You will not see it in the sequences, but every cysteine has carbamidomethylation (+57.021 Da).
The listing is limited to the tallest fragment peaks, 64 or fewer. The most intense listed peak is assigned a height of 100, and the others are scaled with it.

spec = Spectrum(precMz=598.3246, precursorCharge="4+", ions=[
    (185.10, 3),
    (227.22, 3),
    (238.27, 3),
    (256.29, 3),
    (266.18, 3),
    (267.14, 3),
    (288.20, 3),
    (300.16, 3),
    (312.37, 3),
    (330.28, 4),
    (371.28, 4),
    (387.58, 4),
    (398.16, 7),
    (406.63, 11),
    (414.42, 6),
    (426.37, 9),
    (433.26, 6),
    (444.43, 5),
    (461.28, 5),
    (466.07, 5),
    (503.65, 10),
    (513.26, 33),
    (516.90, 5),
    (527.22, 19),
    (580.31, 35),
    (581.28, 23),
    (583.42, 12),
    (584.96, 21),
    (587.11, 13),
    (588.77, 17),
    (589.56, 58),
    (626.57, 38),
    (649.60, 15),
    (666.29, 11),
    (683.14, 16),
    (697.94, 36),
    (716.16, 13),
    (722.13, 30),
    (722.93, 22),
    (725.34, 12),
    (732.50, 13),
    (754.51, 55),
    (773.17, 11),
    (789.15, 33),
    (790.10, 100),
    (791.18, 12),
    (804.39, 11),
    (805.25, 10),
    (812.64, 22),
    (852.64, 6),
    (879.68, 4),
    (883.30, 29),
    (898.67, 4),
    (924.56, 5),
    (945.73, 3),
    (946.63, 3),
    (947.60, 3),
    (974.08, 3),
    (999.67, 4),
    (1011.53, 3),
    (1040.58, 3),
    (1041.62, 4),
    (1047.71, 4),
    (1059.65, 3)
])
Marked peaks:
256.29 y2
426.37 y4
513.26 y5
812.64 y7
406.63 y7 2+
697.94 b12 2+
754.51 b13 2+
790.10 b14 2+
527.22 b14 3+
773.17 b6-H2O
883.30 y8 or b15 2+
Peptide candidates: {"ADR[Label:13C(6)15N(4)]FYQPK[Label:13C(6)15N(2)]PGTDLAWLSAVTK[Label:13C(6)15N(2)]": 0.99}
Calculated monoisotopic mass: 2389.2640 Da
Precursor error: +2.2 ppm
Matched intensity: 37%
Backbone bonds with an ion: 6 of 20
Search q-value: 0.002
Source protein: Putative formate dehydrogenase SAV2309 (SAV2309, Q931G2)
Organism: Staphylococcus aureus
Residues the ladder does not order: A1-D12, W15-L16, A18-V19, T20-K21

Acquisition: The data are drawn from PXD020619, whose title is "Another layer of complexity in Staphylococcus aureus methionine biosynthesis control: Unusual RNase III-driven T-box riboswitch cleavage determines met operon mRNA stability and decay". Sample origin: Staphylococcus aureus subsp. aureus str. Newman. The sample: strain: Newman; material: cells; medium: chemically defined medium without methionine; treatment: methionine addition after methionine deprivation; dose: 10 mM methionine. Protease for the digest: trypsin. MS2 resolution: low (0.5 m/z tolerance).